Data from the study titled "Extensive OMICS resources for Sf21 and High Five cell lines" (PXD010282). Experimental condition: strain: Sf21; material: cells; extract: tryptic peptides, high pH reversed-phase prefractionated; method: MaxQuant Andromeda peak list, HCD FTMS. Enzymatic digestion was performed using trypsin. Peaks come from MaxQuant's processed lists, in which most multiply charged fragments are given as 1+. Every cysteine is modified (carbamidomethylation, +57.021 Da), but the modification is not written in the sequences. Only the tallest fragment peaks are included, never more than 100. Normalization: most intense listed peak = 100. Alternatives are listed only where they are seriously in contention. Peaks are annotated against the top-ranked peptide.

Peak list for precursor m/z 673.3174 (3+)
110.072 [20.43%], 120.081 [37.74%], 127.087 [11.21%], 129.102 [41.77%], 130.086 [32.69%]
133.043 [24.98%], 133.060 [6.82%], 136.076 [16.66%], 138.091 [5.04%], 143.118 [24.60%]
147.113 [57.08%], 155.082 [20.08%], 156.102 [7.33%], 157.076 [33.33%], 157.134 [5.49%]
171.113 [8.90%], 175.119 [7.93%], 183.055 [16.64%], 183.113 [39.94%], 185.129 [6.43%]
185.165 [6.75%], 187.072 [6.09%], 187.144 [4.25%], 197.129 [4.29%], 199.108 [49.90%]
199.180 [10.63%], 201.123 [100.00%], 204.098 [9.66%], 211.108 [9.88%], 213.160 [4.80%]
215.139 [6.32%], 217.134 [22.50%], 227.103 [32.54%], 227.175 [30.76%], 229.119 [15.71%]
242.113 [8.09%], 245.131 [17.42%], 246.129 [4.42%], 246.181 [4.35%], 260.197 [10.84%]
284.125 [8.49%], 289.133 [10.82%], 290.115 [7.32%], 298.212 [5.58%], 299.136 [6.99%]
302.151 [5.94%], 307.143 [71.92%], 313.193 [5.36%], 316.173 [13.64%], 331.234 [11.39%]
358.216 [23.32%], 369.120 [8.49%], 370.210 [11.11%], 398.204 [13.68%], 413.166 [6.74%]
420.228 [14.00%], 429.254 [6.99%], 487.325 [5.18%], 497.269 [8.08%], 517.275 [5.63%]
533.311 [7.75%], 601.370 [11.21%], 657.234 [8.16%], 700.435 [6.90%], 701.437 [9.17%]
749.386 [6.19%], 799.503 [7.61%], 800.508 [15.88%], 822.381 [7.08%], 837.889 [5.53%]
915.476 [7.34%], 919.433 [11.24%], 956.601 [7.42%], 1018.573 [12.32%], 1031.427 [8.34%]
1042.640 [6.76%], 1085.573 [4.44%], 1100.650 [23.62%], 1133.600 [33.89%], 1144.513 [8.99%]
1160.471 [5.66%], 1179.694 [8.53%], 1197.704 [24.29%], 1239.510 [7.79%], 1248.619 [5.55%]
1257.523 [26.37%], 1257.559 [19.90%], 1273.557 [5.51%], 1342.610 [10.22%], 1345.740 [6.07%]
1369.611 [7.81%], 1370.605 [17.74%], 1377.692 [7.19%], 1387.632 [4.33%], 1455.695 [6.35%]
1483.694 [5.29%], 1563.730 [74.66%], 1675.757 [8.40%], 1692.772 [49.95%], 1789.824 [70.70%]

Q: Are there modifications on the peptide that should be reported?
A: None to report.

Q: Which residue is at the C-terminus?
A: Lysine, symbol K.

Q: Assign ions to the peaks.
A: 147.113 is y1 +K | 307.143 is y2 +C | 420.228 is y3 +L | 533.311 is y4 +L | 749.386 is y6 +SE | 1018.573 is y8 +RI | 1133.600 is y9 +D | 1248.619 is y10 +D | 1563.730 is y13 +GEE | 1692.772 is y14 +E | 1789.824 is y15 +P | 229.119 is b2 +EV | 129.102 is y1-H2O | 130.086 is y1-NH3 | 289.133 is y2-H2O | 290.115 is y2-NH3 | 1675.757 is y14-NH3 | 837.889 is y14-H2O^2 | 211.108 is b2-H2O | 201.123 is a2 | 284.125 is internal-PEG | 413.166 is internal-PEGE | 657.234 is internal-PEGEED | 133.043 is immonium C(cam)

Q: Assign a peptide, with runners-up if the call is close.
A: EVPEGEEDDRISELLCK
Confidence: very high

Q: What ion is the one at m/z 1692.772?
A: The ion at m/z 1692.772 is y14, corresponding to the last 14 residues (EGEEDDRISELLCK), charge 1+.